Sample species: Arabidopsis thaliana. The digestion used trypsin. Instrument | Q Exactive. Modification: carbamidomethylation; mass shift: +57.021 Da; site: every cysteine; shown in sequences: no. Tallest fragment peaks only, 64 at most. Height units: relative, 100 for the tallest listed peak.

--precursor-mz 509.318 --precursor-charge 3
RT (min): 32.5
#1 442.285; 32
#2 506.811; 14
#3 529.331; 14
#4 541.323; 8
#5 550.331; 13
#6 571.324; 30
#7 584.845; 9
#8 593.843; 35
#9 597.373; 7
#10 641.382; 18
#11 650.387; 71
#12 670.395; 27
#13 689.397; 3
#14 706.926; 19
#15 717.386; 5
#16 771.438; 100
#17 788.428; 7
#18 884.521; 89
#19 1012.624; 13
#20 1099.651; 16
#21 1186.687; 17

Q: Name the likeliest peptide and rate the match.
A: IILSSKLTVEGPLR (very high, 99%)

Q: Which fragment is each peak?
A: y4 at 442.285, y5 at 571.324, y6 at 670.395, y7 at 771.438, y8 at 884.521, y9 at 1012.624, y9^2+ at 506.811, y10 at 1099.651, y10^2+ at 550.331, y11 at 1186.687, y11^2+ at 593.843, y12^2+ at 650.387, y13^2+ at 706.926, y10-18^2+ at 541.323, y11-18^2+ at 584.845, y12-18^2+ at 641.382

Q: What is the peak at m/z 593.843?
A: Ion y11^2+ is the peak at m/z 593.843: the last 11 residues (SSKLTVEGPLR), charge 2+.